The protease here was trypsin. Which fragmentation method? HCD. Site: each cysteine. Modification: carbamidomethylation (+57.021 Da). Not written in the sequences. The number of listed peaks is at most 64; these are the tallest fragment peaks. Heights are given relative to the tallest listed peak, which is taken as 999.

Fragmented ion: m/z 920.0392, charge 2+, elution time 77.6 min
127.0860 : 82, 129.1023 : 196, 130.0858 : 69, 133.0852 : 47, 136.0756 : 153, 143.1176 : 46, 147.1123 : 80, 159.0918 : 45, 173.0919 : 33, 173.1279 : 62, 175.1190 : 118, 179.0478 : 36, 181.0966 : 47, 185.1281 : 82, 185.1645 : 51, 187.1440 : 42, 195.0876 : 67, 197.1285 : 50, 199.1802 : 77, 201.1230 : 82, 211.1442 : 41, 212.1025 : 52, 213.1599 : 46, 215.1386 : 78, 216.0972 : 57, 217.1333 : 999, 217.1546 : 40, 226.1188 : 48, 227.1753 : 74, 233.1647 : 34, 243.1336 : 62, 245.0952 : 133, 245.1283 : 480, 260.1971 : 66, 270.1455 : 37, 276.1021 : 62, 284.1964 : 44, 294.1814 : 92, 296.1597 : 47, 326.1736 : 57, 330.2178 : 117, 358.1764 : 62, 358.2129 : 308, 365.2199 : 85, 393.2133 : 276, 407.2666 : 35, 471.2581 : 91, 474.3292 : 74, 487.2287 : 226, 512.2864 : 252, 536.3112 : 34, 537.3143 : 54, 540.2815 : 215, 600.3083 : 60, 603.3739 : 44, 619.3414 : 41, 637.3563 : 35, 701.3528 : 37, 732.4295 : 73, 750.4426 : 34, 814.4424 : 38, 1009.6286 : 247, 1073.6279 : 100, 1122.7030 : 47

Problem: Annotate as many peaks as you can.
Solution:
- y1-18, 129.10
- y1-17, 130.09
- y1, 147.11
- y2, 260.20
- b3, 296.16
- a4, 365.22
- b4, 393.21
- y4, 474.33
- a5, 512.29
- y9^2, 537.31
- b5, 540.28
- y5, 603.37
- y9-64, 1009.63
- y9, 1073.63

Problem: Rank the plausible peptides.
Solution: (pyro)-QALPFLIPM(ox)LLETLLK
Posterior probability: 99%